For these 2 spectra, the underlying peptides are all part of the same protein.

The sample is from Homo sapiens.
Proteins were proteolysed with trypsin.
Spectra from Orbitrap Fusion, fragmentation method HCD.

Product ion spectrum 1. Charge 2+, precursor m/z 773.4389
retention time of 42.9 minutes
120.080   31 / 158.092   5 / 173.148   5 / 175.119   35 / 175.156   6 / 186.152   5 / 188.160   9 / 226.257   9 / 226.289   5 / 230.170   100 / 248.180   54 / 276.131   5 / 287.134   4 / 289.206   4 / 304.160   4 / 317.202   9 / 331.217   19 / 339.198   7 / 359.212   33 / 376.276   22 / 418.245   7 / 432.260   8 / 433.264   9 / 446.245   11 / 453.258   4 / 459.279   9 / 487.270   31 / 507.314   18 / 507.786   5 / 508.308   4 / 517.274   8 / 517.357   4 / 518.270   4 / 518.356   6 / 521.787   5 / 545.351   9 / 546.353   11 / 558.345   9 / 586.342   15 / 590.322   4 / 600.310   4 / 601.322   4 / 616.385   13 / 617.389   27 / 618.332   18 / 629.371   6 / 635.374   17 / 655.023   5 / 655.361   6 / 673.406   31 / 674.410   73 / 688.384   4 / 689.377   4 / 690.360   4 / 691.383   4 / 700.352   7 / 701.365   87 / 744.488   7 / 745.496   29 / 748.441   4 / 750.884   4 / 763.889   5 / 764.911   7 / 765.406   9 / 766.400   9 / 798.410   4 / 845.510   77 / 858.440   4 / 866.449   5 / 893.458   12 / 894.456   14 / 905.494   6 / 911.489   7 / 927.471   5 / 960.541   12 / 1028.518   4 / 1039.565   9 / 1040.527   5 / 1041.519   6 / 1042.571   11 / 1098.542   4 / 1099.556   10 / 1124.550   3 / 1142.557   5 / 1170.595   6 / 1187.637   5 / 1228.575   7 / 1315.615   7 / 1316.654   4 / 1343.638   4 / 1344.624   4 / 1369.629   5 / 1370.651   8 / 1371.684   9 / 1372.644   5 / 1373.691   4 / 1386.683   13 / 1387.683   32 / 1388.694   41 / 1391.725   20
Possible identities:
1. [+229.1629]-EQVDPLQMK[+229.1629] 0.99
Peaks accounted for:
- tag ion, 230.170
- b4, 701.365
- y5, 845.510
- b1, 359.212
- b2, 487.270
- y1, 376.276
- a1, 331.217
- y2, 507.314
- y3, 635.374
- b3, 586.342
- y6, 960.541
- y7-NH3, 1042.571
- b7, 1039.565
- a2, 459.279
- a3, 558.345
- prec-NH3^2+ isotope, 765.406
- b6, 911.489
- prec-NH3^2+, 764.911
- b8, 1170.595
- y7-NH3^2+, 521.787
- b5, 798.410

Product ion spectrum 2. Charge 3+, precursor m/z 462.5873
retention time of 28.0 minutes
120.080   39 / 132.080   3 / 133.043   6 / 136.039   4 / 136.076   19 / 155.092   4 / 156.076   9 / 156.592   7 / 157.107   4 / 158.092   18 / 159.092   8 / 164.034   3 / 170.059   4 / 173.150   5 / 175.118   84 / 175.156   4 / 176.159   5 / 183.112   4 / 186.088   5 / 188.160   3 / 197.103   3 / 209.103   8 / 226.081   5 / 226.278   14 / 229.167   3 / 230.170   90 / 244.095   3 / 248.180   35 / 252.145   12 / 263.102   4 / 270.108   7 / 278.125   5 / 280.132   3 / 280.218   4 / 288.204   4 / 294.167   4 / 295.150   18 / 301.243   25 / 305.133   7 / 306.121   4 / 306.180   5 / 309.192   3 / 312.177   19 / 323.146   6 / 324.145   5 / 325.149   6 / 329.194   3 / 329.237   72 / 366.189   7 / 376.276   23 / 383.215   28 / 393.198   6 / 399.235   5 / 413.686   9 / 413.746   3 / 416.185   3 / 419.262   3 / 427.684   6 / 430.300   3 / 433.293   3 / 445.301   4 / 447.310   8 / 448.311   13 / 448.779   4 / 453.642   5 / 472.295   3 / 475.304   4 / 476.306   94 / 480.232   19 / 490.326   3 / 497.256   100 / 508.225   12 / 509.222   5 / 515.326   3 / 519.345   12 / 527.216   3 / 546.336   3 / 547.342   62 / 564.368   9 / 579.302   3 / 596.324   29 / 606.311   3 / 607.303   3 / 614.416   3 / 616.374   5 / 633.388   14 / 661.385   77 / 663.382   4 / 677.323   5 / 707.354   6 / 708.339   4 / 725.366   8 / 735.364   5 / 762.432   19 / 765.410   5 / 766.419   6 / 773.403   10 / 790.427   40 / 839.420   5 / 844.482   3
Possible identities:
1. [+229.1629]-VFANEVNAHR 0.99
Peaks accounted for:
- y4, 497.256
- b2, 476.306
- tag ion, 230.170
- y1, 175.118
- b4, 661.385
- b1, 329.237
- b3, 547.342
- b5, 790.427
- imm(F), 120.080
- y5, 596.324
- y3, 383.215
- a1, 301.243
- y4-NH3, 480.232
- a5, 762.432
- y2, 312.177
- y2-NH3, 295.150
- y1-NH3, 158.092
- a4, 633.388
- a2, 448.311
- a3, 519.345
- b5-NH3, 773.403
- internal-AH, 209.103
- y6, 725.366
- y3-NH3, 366.189
- y2^2+, 156.592
- internal-NAH, 323.146
- y6-H2O, 707.354
- internal-AN, 186.088
- y2-H2O, 294.167
- y1-H2O, 157.107
- y6-NH3, 708.339
- y5-NH3, 579.302

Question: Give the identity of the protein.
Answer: Microtubule-actin cross-linking factor 1, isoforms 6/7 (MACF1, O94854).